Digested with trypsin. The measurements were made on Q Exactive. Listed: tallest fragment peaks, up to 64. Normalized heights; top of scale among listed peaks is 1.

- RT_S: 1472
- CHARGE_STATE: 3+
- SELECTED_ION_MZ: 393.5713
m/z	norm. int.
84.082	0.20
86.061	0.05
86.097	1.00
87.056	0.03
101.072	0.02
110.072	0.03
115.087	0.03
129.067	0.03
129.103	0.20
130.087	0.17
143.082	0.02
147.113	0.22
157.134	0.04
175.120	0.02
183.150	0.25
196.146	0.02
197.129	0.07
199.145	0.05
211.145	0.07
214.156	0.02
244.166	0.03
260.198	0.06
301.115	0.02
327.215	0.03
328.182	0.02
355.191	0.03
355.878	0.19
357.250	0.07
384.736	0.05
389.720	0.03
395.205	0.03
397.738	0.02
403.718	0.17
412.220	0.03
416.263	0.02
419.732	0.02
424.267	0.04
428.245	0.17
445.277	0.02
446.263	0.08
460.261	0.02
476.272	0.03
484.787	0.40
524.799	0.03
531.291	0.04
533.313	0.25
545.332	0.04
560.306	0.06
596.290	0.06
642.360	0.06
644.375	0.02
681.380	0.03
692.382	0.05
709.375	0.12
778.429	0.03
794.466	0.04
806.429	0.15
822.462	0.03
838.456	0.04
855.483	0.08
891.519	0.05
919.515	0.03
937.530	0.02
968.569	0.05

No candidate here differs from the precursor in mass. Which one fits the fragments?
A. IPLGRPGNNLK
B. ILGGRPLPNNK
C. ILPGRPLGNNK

A (IPLGRPGNNLK).

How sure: 99%
Explained peaks: 147.113 is y1 +K, 260.198 is y2 +L, 642.360 is y6, 855.483 is y8 +GR, 428.245 is y8(2+), 968.569 is y9 +L, 484.787 is y9(2+), 533.313 is y10(2+) +P, 355.878 is y10(3+), 211.145 is b2 +IP, 919.515 is b9, 460.261 is b9(2+), 129.103 is y1-H2O, 130.087 is y1-NH3, 838.456 is y8-NH3, 419.732 is y8-NH3(2+), 476.272 is y9-NH3(2+), 524.799 is y10-NH3(2+), 183.150 is a2, 891.519 is a9, 327.215 is int. LGR, 424.267 is int. PLGR, 84.082 is imm. K-NH3, 86.097 is imm. L/I, 87.056 is imm. N